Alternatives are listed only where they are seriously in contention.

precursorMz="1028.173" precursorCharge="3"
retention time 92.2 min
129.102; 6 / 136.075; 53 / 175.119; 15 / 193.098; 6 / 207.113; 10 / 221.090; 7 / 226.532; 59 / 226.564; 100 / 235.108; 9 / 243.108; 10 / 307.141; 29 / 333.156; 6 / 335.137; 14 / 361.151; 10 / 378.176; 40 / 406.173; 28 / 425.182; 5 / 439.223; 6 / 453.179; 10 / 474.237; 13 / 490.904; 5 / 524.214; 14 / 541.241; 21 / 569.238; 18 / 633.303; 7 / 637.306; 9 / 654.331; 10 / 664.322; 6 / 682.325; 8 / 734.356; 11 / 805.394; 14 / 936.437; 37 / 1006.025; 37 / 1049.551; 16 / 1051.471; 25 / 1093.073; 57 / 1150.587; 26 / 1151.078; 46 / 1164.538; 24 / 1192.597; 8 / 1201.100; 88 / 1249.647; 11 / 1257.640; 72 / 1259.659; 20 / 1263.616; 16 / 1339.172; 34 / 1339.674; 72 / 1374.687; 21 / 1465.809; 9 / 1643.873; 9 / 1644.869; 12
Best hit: GGGYAYLTDSSPNRPGLIVLDMATGQSWR - 99%
Calculated mass: 3081.4978 Da; Share of listed intensity explained: 70%; Bonds covered: 17 of 28; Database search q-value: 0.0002; Residues whose order the peaks leave open: G1-Y4, P12-R14, P15-I18, G25-W28
Assignments: 136.075 -> immonium Y, 175.119 -> y1+, 193.098 -> internal-GY-CO, 207.113 -> internal-YA-CO, 221.090 -> internal-GY, 235.108 -> internal-YA, 307.141 -> a4+, 335.137 -> b4+, 378.176 -> a5+, 406.173 -> b5+, 541.241 -> a6+, 569.238 -> b6+, 633.303 -> y5+, 682.325 -> b7+, 734.356 -> y6+, 805.394 -> y7+, 936.437 -> y8+, 1006.025 -> y18++, 1049.551 -> y19++, 1051.471 -> y9+, 1093.073 -> y20++, 1150.587 -> y21++, 1164.538 -> y10+, 1192.597 -> y22-NH3++, 1201.100 -> y22++, 1257.640 -> y23++, 1263.616 -> y11+, 1339.172 -> y24++, 1339.674 -> y24++ isotope, 1374.687 -> y25++, 1643.873 -> y15+, 1644.869 -> y15+ isotope

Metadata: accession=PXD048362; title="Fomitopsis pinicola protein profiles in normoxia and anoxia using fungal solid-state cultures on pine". The specimen is from Fomitopsis pinicola. Proteins were cut into peptides with trypsin. Measurements were performed with Orbitrap Exploris 480 as the instrument.